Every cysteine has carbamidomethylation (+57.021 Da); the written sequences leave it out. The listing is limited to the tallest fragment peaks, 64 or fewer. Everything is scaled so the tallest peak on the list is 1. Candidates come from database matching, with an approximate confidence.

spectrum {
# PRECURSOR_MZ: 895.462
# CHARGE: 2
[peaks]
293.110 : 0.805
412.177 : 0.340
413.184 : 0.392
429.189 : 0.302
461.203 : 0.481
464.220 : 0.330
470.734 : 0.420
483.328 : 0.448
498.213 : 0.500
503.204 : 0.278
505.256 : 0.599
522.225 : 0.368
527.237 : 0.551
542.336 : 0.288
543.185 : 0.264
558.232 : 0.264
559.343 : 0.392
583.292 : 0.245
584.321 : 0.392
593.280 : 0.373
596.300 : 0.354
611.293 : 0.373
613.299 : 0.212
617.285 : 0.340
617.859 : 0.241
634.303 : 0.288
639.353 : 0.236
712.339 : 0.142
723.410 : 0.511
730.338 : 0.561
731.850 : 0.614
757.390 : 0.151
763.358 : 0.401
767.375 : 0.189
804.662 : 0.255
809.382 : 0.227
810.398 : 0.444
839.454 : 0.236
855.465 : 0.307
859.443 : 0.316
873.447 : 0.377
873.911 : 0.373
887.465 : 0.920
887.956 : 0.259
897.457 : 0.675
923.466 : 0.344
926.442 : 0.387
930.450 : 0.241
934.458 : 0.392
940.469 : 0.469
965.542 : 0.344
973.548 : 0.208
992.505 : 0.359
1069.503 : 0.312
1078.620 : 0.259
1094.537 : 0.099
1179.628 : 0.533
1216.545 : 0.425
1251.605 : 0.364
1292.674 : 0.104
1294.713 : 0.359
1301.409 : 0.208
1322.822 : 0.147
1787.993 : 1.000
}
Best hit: HLCSLTNLEYLDLAK, 0.90
Mods: only the fixed ones
Chemical formula: C79H128N20O25S
Calculated monoisotopic mass: 1788.9080 Da
Intensity explained: 12%
Protein: Leucine-rich repeat and death domain-containing protein 1 (Lrrd1, Q8C0R9)
Protein positions: 522-536
Observed mass: 1788.909 Da
Peak identities: 498.21 b4 | 559.34 y5 | 593.28 b5-H2O | 611.29 b5 | 712.34 b6 | 730.34 b12++ | 1179.63 y10

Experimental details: Origin (species): Mus musculus. The sample: material: sperm from caudal epididymis; time: 8 weeks old; multiplexed genotypes: Tmem232 knockout and wild type. The sample was digested using trypsin. Run on timsTOF Pro. Note that fragments of known charge are reported as if singly charged.